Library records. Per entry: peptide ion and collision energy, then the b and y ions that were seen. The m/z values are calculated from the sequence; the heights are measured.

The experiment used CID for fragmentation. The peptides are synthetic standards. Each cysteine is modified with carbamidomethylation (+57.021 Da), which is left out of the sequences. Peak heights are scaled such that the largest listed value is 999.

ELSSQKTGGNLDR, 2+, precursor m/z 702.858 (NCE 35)
243.1339,20 b2
290.1459,30 y2
330.1660,10 b3
403.2299,40 y3
416.2140,30 b8++
430.7329,60 y8++
494.7621,20 y9++
517.2729,50 y4
538.2782,170 y10++
545.2566,60 b5
574.2944,110 y5
581.7942,529 y11++
631.3158,569 y6
638.3362,380 y12++
673.3515,50 b6
732.3635,999 y7
774.3992,90 b7
831.4207,30 b8
860.4584,470 y8
988.5170,130 y9
1002.4850,20 b10
1075.5491,80 y10
1115.5691,10 b11
1162.5811,100 y11
1230.5961,200 b12

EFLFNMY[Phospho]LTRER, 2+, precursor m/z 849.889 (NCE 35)
277.1183,70 b2
304.1616,100 y2
390.2024,50 b3
459.2157,30 y6++
460.2627,110 y3
524.7359,40 y7++
561.3104,190 y4
581.7574,300 y8++
651.3137,20 b5
655.2916,999 y9++
674.3944,260 y5
698.3120,10 b10++
711.8336,659 y10++
762.8333,20 b11++
782.3542,90 b6
785.3678,450 y11++
917.4241,370 y6
1025.3838,40 b7
1048.4646,220 y7
1138.4679,30 b8
1162.5074,260 y8
1239.5156,30 b9
1309.5759,120 y9
1395.6167,40 b10
1422.6599,20 y10
1524.6593,80 b11

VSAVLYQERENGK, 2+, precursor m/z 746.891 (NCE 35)
258.1448,227 b3
318.1772,103 y3
357.2133,93 b4
430.7147,31 y7++
447.2198,72 y4
470.2973,103 b5
512.2463,103 y8++
568.7884,227 y9++
588.3064,62 b10++
603.3209,371 y5
618.3226,515 y10++
633.3607,237 b6
645.3279,51 b11++
653.8411,443 y11++
673.8386,484 b12++
697.3572,433 y12++
732.3635,278 y6
761.4192,41 b7
860.4221,391 y7
890.4618,72 b8
1023.4854,999 y8
1046.5629,103 b9
1136.5695,566 y9
1175.6055,185 b10
1235.6378,288 y10
1289.6484,155 b11
1306.6750,10 y11
1346.6699,134 b12
1393.7070,10 y12

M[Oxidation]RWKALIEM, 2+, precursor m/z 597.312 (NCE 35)
279.1009,213 y2
304.1438,101 b2
309.6627,22 b4++
345.1812,34 b5++
352.7042,22 y6++
392.1850,135 y3
401.7233,191 b6++
445.7439,11 y7++
458.2653,662 b7++
490.2231,123 b3
505.2690,90 y4
522.7866,909 b8++
523.7944,79 y8++
576.3062,67 y5
618.3181,337 b4
689.3552,281 b5
704.4011,34 y6
802.4393,640 b6
890.4804,56 y7
915.5233,999 b7
1044.5659,45 b8
1046.5815,22 y8

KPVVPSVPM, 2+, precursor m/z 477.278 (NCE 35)
247.1111,769 y2
325.2234,10 b3
346.1795,10 y3
402.7525,70 b8++
424.2918,160 b4
530.2643,140 y5
608.3766,10 b6
629.3327,10 y6
707.4450,999 b7

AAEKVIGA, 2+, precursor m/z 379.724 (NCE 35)
143.0815,310 b2
147.0764,240 y2
250.1474,10 b5++
260.1605,100 y3
272.1241,60 b3
308.6869,50 y6++
335.2001,30 b7++
344.2054,110 y7++
359.2289,50 y4
400.2191,30 b4
487.3239,190 y5
499.2875,130 b5
612.3715,549 b6
616.3665,999 y6
669.3930,100 b7
687.4036,50 y7

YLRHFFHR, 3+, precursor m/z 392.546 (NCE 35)
156.5926,81 y2++
175.1190,594 y1
217.1315,54 b3++
230.1268,81 y3++
277.1547,162 b2
285.6610,243 b4++
303.6610,972 y4++
312.1779,675 y2
359.1952,486 b5++
372.1904,378 y5++
432.7294,243 b6++
433.2558,270 b3
450.2410,837 y6++
459.2463,999 y3
501.2589,621 b7++
506.7830,594 y7++
570.3147,756 b4
606.3147,270 y4
717.3831,81 b5
864.4515,54 b6

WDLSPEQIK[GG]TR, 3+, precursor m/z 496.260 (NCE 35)
175.1190,94 y1
259.6559,113 y3++
276.1666,415 y2
302.1135,302 b2
316.1979,340 y4++
380.2272,226 y5++
415.1976,113 b3
444.7485,340 y6++
502.2296,75 b4
518.3045,999 y3
536.7909,830 y8++
593.3329,811 y9++
599.2824,38 b5
606.3064,57 b9++
631.3886,660 y4
650.8464,585 y10++
656.8303,75 b10++
728.3250,132 b6
759.4471,245 y5
856.3835,170 b7
888.4897,19 y6
969.4677,19 b8
985.5425,38 y7

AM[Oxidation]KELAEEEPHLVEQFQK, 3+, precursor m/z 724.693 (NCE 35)
219.0798,30 b2
275.1714,20 y2
347.1747,50 b3
395.1942,10 b7++
422.2398,50 y3
446.2504,20 y7++
459.7155,40 b8++
476.2173,90 b4
514.7798,170 y8++
550.2984,130 y4
563.3062,999 y9++
572.7632,50 b10++
589.3014,130 b5
627.8275,120 y10++
641.2926,200 b11++
660.3385,100 b6
679.3409,170 y5
692.3488,360 y11++
697.8347,190 b12++
747.3689,120 b13++
756.8701,170 y12++
778.4094,360 y6
789.3811,90 b7
792.3887,470 y13++
811.8901,70 b14++
848.9307,589 y14++
875.9194,140 b15++
891.4935,290 y7
913.4520,729 y15++
918.4237,120 b8
949.4537,120 b16++
977.4995,829 y16++
1013.4830,170 b17++
1028.5524,90 y8
1047.4663,300 b9
1051.0172,10 y17++
1125.6051,200 y9
1254.6477,30 y10
1383.6903,10 y11

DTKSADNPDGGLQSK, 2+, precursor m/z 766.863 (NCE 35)
234.1448,20 y2
345.1768,30 b3
362.2034,20 y3
432.2089,40 b4
475.2875,20 y4
503.2460,100 b5
532.3090,20 y5
589.3304,380 y6
618.2729,450 b6
650.2942,30 b13++
658.8257,290 y13++
693.8102,20 b14++
704.3574,50 y7
709.3495,999 y14++
732.3159,90 b7
801.4101,440 y8
829.3687,30 b8
915.4531,709 y9
944.3956,240 b9
1030.4800,170 y10
1058.4385,20 b11
1101.5171,180 y11
1171.5226,70 b12
1188.5491,330 y12
1299.5812,60 b13
1386.6132,20 b14

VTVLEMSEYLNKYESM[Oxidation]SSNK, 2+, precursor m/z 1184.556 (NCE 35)
435.2198,125 y4
669.2872,375 y6
740.3428,250 y12++
798.3298,375 y7
889.4335,125 b8
913.9004,250 y15++
961.3931,749 y8
978.4217,250 y16++
1034.9637,624 y17++
1052.4968,500 b9
1084.4979,250 y18++
1089.4882,500 y9
1135.0217,250 y19++
1165.5809,375 b10
1203.5310,624 y10
1316.6151,624 y11
1407.7189,125 b12
1479.6785,749 y12
1570.7821,500 b13
1608.7211,375 y13
1695.7531,624 y14
1699.8247,999 b14
1826.7936,250 y15

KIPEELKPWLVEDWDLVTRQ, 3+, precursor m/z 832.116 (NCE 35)
303.1775,10 y2
355.7078,20 b6++
404.2252,40 y3
503.2936,40 y4
597.3243,40 b5
616.3777,70 y5
617.8633,20 b10++
667.3976,20 b11++
710.4083,20 b6
731.4046,80 y6
789.4323,50 b13++
882.4720,20 b14++
892.9702,30 y14++
917.4839,80 y7
939.9855,60 b15++
949.5121,30 y15++
996.5275,50 b16++
1014.0334,30 y16++
1032.5109,60 y8
1046.0616,60 b17++
1078.5548,20 y17++
1096.5856,20 b18++
1127.0812,999 y18++
1161.5535,60 y9
1174.6361,90 b19++
1183.6232,80 y19++
1260.6219,30 y10
1656.8380,30 y13

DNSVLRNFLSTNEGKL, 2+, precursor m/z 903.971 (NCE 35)
317.1092,70 b3
416.1776,10 b4
446.2609,30 y4
504.7717,10 y9++
529.2617,30 b5
530.2827,40 b9++
560.3038,50 y5
561.7931,20 y10++
639.8437,10 y11++
661.3515,110 y6
685.3628,130 b6
696.3857,50 y12++
745.8654,80 b13++
748.3835,310 y7
774.3761,40 b14++
789.4359,130 y14++
799.4057,90 b7
838.4235,330 b15++
846.4574,999 y15++
861.4677,100 y8
946.4741,190 b8
1008.5360,40 y9
1059.5582,759 b9
1122.5790,50 y10
1146.5902,220 b10
1247.6378,170 b11
1278.6801,50 y11
1361.6808,120 b12
1391.7642,30 y12
1490.7234,300 b13
1547.7449,160 b14